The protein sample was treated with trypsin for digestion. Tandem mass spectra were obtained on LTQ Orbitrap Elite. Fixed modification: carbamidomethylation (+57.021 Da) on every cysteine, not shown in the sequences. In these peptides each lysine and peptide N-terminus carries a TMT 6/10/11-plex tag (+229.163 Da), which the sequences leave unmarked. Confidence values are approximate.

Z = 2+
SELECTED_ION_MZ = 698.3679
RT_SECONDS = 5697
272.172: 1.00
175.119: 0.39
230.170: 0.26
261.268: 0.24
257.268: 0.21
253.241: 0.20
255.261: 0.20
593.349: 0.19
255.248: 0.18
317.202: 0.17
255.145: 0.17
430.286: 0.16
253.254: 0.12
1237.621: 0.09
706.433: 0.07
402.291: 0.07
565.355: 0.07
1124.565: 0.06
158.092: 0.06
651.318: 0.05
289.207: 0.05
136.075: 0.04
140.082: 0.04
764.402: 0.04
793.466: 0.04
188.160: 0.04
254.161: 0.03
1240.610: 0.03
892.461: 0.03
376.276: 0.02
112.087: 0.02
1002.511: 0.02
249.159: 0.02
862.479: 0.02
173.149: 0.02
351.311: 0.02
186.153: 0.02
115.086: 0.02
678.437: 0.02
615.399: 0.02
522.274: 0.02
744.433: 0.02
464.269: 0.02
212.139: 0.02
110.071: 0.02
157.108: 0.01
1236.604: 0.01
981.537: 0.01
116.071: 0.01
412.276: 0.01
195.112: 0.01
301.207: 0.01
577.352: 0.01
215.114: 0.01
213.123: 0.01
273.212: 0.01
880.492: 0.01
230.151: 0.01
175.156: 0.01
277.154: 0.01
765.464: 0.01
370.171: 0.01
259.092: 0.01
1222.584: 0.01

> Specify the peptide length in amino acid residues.
Residues: 10.

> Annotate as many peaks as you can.
- 112.087: immonium R-NH3
- 136.075: immonium Y
- 157.108: y1-H2O
- 158.092: y1-NH3
- 175.119: y1
- 230.170: intact tag
- 249.159: LY-CO internal
- 254.161: y2-H2O
- 255.145: y2-NH3
- 272.172: y2
- 277.154: LY internal
- 289.207: a1
- 317.202: b1
- 370.171: y3-NH3
- 402.291: a2
- 412.276: b2-H2O
- 430.286: b2
- 565.355: a3
- 593.349: b3
- 678.437: a4
- 706.433: b4
- 793.466: b5
- 862.479: b6-H2O
- 880.492: b6
- 1124.565: b8

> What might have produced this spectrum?
SLYLSSEDPR
Match confidence: confident

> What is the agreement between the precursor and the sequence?
From the calculated m/z, 698.3695, an error of -2.3 ppm follows.

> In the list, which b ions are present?
b1, b2, b3, b4, b5, b6 and b8.

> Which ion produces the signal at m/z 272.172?
Assignment for m/z 272.172: y2, i.e. the last 2 residues (PR), charge 1+.